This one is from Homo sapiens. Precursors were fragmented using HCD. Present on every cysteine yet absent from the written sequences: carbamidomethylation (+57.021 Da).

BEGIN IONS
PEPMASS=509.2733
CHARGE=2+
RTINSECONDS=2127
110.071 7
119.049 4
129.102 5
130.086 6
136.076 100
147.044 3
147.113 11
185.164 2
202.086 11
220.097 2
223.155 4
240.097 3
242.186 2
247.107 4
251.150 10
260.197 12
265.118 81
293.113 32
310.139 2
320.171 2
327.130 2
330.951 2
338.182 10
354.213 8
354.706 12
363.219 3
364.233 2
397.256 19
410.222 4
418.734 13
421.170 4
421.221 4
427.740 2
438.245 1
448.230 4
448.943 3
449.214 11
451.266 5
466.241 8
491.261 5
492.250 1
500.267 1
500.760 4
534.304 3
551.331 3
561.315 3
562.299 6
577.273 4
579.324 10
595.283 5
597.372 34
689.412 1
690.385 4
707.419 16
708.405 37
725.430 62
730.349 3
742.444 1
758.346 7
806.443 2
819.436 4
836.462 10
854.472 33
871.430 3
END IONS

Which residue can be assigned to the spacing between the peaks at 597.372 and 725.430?
The spacing of 128.058 matches glutamine (Q), whose residue mass is 128.059.

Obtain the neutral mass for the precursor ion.
1016.532 Da, the result of (m/z minus 1.00728) times 2.

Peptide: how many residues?
It has 8 residues.

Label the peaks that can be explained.
imm(Y): 136.08
a2: 265.12
y6: 725.43
y6-NH3: 708.41
y5: 597.37
y7: 854.47
b2: 293.11
y3: 397.26
y6-H2O: 707.42
y7-H2O++: 418.73
y2: 260.20
y6-NH3++: 354.71
y1: 147.11
internal LH: 251.15
internal SLH: 338.18
y7-H2O: 836.46
y6-H2O++: 354.21
internal QSLH: 466.24
imm(H): 110.07
b6: 758.35
y1-NH3: 130.09
internal SLHI: 451.27
y1-H2O: 129.10
internal LH-CO: 223.16
parent-NH3++: 500.76
b3: 421.17
a6: 730.35
b7: 871.43
y6++: 363.22
internal LHI: 364.23
y7++: 427.74
internal SLH-H2O: 320.17
y2-H2O: 242.19
parent-H2O++: 500.27

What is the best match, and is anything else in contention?
- YEQSLHIK (confidence 99%)

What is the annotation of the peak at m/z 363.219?
You are looking at y6++ at m/z 363.219, which corresponds to the last 6 residues (QSLHIK), charge 2+.